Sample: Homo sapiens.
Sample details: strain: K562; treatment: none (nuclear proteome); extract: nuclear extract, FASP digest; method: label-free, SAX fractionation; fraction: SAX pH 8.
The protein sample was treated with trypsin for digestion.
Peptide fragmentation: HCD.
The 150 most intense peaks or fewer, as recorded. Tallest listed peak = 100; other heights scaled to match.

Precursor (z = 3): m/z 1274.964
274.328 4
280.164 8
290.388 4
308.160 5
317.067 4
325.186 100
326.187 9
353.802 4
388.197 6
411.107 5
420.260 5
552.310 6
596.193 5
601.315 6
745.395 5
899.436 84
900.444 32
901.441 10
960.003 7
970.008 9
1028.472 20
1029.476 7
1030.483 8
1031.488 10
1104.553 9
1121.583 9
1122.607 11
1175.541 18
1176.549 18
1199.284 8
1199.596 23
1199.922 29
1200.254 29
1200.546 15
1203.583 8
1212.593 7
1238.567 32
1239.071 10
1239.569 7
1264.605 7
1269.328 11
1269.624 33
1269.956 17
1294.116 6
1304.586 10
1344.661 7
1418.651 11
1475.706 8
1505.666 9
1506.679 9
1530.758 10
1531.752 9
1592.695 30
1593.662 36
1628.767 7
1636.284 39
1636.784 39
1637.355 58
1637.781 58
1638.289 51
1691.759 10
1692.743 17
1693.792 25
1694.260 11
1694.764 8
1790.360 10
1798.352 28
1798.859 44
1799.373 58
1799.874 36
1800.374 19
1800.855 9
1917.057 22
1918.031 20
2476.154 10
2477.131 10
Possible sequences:
* QVPLNPDLNQTKPGNFPSLAVSSNEFEPSNSHMVK, probability 90%
Molecular formula: C167H260N46O55S | Calculated mass: 3821.8683 Da | Matched intensity: 47% | Backbone bonds with an ion: 13 of 34 | Taxon: Homo sapiens | Order not fixed by the main ion series: Q1-V2, L4-N5, P6-F16, P17-A20, P28-N30, S31-K35
What each peak is: 325.186: b3, 899.436: y8, 1799.373: y33++ 2nd isotope, 1798.859: y33++ isotope, 1636.284: y30++, 1636.784: y30++ isotope, 1799.874: y33++ 3rd isotope, 900.444: y8 isotope, 1592.695: y14, 1798.352: y33++, 1028.472: y9, 1175.541: y10, 1176.549: y10 isotope, 1418.651: y12, 901.441: y8 2nd isotope, 1691.759: y15, 1304.586: y11, 326.187: b3 isotope, 1505.666: y13, 1506.679: y13 isotope, 1030.483: y19++, 1203.583: b11-NH3, 1029.476: y9 isotope, 552.310: b5, 601.315: y5, 308.160: b3-NH3, 420.260: b4-H2O